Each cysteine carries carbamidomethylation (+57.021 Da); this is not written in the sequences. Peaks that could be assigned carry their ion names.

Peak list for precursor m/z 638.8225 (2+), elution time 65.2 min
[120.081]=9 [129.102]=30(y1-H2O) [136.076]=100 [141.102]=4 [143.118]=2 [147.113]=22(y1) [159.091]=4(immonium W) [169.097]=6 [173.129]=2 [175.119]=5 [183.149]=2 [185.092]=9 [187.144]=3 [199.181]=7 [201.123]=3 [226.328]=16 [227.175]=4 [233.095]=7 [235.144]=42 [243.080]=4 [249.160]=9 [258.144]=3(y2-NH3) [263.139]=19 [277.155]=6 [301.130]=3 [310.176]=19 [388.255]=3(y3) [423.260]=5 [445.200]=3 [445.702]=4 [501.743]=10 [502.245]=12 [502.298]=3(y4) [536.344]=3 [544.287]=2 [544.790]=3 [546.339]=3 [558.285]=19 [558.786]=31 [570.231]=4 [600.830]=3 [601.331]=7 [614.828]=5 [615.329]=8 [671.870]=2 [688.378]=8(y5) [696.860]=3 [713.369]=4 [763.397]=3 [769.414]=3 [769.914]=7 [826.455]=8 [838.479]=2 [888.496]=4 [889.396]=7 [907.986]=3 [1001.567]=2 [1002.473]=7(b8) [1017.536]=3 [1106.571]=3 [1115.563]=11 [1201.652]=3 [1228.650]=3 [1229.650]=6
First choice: SCDILWNIQK
Estimated probability: 90%
Could also be: n/a
PTMs: only the fixed ones; Elemental formula: C56H89N15O17S; Precursor mass error: +1.8 ppm; Bond coverage: 5 of 9; Neutral mass: 1275.630 Da

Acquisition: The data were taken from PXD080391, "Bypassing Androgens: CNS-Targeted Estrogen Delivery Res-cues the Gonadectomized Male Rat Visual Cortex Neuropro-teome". In terms of species, the sample is from Rattus norvegicus. The sample: strain: Brown Norway; material: visual cortex. Digestion: trypsin. The instrument in this experiment was Orbitrap Exploris 480.